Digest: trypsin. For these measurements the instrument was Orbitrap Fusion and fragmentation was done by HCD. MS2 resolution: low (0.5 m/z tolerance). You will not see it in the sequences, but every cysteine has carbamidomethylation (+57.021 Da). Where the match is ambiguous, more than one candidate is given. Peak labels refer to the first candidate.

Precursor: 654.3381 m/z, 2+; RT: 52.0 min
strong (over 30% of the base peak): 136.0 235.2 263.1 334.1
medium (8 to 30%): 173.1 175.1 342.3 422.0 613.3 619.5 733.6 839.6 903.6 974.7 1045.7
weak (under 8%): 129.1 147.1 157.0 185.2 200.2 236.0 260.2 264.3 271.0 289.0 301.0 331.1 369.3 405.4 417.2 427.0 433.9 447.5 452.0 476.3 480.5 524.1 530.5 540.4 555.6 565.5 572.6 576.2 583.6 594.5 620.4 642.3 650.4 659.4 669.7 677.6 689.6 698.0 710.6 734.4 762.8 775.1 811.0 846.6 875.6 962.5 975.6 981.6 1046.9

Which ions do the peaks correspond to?
147.1 = y1 +K | 260.2 = y2 +L | 619.5 = y5 +PM(+15.99)D | 733.6 = y6 +N | 846.6 = y7 +I | 903.6 = y8 +G | 974.7 = y9 +A | 1045.7 = y10 +A | 263.1 = b2 +YV | 334.1 = b3 +A | 405.4 = b4 +A | 689.6 = b7 +GIN | 235.2 = a2 | 620.4 = y5 13C | 734.4 = y6 13C | 975.6 = y9 13C

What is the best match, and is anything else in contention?
YVAAGINPM(+15.99)DLK
Reliability: 99%

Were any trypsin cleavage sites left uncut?
No site was missed.

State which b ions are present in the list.
b2, b3, b4 and b7.

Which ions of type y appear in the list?
y1, y2, y5, y6, y7, y8, y9 and y10.

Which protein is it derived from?
Chaperonin GroEL (groEL, A0A1S1NYT7), residues 106 to 117 (not unique: other genes encoding it, 2).